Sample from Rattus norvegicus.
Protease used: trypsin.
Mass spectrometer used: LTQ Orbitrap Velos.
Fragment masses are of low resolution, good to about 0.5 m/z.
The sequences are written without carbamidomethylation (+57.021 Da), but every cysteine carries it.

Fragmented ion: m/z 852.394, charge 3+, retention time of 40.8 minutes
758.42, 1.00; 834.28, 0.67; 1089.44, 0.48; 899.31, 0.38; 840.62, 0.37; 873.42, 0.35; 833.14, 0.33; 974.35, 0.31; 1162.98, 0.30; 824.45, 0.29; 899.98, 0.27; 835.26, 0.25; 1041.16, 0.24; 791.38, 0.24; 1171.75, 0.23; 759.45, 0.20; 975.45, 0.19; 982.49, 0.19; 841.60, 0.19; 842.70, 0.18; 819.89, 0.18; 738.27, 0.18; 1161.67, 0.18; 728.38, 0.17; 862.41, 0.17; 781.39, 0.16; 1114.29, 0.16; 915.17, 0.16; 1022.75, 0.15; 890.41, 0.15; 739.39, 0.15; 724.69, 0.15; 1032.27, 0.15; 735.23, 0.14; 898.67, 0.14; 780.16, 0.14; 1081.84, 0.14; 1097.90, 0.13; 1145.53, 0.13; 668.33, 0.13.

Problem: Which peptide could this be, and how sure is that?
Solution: LVDAICDKMSDSMDTDPSVLGASK (99%)

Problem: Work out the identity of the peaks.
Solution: 668.33 (b12(2+)), 758.42 (y8), 759.45 (y8 13C), 791.38 (b14(2+)), 873.42 (y9), 899.31 (b16(2+)), 974.35 (y10), 975.45 (y10 13C), 1022.75 (y19(2+)), 1041.16 (b19(2+)), 1089.44 (y11), 1114.29 (y21(2+)), 1161.67 (b22(2+))

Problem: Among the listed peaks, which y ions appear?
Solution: y8, y9, y10, y11, y19 and y21.

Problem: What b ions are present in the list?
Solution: b12, b14, b16, b19 and b22.

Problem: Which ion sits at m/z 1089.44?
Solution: The peak at m/z 1089.44 comes from y11, that is, the last 11 residues (DTDPSVLGASK), charge 1+.

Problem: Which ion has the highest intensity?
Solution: That peak, m/z 758.42, is y8: the last 8 residues (PSVLGASK), charge 1+.